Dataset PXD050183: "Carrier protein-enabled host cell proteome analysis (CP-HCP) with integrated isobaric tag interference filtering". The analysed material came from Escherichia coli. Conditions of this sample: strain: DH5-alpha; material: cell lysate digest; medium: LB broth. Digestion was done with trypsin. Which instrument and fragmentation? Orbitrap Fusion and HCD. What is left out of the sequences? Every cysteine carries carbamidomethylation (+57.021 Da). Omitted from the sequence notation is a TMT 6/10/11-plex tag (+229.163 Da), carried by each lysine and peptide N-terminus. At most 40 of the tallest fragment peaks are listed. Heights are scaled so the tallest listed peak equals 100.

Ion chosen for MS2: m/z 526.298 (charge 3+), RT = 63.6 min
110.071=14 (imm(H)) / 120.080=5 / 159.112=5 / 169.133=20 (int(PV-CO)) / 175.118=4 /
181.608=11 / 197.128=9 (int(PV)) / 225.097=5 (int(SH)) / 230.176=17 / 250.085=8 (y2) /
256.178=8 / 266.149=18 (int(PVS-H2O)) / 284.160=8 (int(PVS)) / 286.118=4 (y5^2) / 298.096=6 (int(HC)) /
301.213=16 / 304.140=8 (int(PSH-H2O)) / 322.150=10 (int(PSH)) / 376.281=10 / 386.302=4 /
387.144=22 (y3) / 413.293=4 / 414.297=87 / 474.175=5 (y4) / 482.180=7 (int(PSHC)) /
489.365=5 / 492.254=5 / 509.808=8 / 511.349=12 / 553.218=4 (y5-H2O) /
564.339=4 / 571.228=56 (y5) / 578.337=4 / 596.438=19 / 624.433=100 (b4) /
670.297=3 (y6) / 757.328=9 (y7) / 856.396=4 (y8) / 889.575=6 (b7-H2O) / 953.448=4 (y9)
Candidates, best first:
1. ALPLPVSVPSHCA 99%
Modifications: only the fixed ones
Chemical formula: C68[13C]4H118N17[15N]O19S
Backbone bonds with an ion: 8 of 12
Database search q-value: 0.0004
From protein: Malonyl CoA-acyl carrier protein transacylase (fabD, Q8X8I7)
Position in protein: 191-203
Termini: one end was not made by the enzyme